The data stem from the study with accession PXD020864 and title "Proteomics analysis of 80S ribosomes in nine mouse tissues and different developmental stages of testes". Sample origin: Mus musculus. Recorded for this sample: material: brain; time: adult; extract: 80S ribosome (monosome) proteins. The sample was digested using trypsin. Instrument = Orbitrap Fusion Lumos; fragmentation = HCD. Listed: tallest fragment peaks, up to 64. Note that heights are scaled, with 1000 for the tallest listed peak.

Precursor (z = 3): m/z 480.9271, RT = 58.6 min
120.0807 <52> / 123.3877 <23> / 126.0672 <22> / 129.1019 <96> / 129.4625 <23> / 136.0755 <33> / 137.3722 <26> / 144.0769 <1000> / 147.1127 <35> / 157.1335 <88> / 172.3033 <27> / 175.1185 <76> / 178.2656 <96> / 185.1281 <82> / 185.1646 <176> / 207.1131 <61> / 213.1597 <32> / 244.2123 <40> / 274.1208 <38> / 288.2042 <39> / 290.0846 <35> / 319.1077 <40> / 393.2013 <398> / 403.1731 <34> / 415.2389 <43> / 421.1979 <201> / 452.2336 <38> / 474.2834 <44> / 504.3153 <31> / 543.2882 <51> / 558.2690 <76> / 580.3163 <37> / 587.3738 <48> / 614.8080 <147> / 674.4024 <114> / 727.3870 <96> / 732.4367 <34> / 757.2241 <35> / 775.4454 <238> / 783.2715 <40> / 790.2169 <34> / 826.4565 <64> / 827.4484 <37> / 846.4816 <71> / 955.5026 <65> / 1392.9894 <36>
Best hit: LVLC(cam)EVFKYNR (0.99)
Formula: C66H105N17O17S
Theoretical neutral mass: 1439.7595 Da
Precursor mass error: -0.0 ppm
Bonds covered: 7 of 10
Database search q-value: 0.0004
Observed mass: 1439.759 Da
Assignments:
185.16 → a2
614.81 → y9^2+
727.39 → y5
175.12 → y1
558.27 → y8^2+
955.50 → y7
826.46 → y6
120.08 → imm. F
580.32 → y4
136.08 → imm. Y
213.16 → b2